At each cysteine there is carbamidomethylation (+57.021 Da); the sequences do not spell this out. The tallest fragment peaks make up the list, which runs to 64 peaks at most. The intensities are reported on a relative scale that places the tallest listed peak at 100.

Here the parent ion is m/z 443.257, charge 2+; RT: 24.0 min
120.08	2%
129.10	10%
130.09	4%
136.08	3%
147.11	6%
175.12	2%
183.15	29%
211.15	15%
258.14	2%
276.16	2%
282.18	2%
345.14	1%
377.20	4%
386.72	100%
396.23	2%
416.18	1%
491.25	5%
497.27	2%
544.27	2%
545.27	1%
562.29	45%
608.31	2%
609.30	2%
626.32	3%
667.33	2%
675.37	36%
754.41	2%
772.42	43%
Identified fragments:
y1-H2O	129.10
y1-NH3	130.09
y1	147.11
a2	183.15
b2	211.15
y2-H2O	258.14
y2	276.16
internal PIA	282.18
internal NTE	345.14
y3	377.20
y7 2+	386.72
internal PIAN	396.23
internal ANTE	416.18
y4	491.25
internal PIANT	497.27
y5-H2O	544.27
y5	562.29
internal PIANTE	626.32
y6	675.37
y7-H2O	754.41
y7	772.42
Candidate: IPIANTEK
Estimated probability: 99%
Lower-ranked matches: none
PTMs: none; Chemical formula: C39H68N10O13; Share of listed intensity explained: 96%; Measured neutral mass: 884.499 Da; Stretches of unproven order: none

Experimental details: Species: Homo sapiens. Protease used: trypsin. Spectra were acquired by HCD fragmentation.